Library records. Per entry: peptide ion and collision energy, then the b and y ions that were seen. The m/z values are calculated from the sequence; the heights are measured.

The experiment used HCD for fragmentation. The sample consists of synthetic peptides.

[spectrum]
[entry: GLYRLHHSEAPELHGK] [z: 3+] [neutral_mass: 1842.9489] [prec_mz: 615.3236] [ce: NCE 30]
mz | Relative | Ion
--- | --- | ---
147.11 | 12 | y1
171.11 | 10 | b2
204.13 | 39 | y2
340.69 | 2 | y6++
341.19 | 26 | y3
370.71 | 3 | b6++
439.24 | 43 | b7++
454.28 | 22 | y4
482.76 | 39 | b8++
490.28 | 3 | b4
547.28 | 38 | b9++
552.78 | 57 | y10++
582.80 | 47 | b10++
621.30 | 4 | y11++
680.37 | 45 | y6
695.85 | 49 | b12++
740.42 | 100 | b6
751.41 | 20 | y7
752.39 | 49 | b13++
820.92 | 19 | b14++
837.43 | 12 | y14++
849.43 | 4 | b15++
877.48 | 11 | b7
880.45 | 27 | y8
967.48 | 51 | y9
1164.59 | 10 | b10

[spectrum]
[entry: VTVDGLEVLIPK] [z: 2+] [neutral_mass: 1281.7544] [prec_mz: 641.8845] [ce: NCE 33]
mz | Relative | Ion
--- | --- | ---
147.11 | 11 | y1
201.12 | 61 | b2
244.17 | 100 | y2
357.25 | 19 | y3
470.33 | 9 | y4
569.40 | 8 | y5
698.44 | 19 | y6
714.37 | 8 | b7
811.53 | 5 | y7
813.44 | 4 | b8
868.55 | 23 | y8
926.52 | 3 | b9
983.58 | 49 | y9
1082.65 | 34 | y10
1183.69 | 8 | y11

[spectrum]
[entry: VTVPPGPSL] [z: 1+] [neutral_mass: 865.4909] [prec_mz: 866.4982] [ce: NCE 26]
mz | Relative | Ion
--- | --- | ---
300.19 | 1 | b3
316.19 | 1 | y3
373.21 | 1 | y4
397.24 | 1 | b4
470.26 | 3 | y5
494.30 | 1 | b5
551.32 | 2 | b6
567.31 | 100 | y6
648.37 | 1 | b7
666.38 | 5 | y7
735.40 | 1 | b8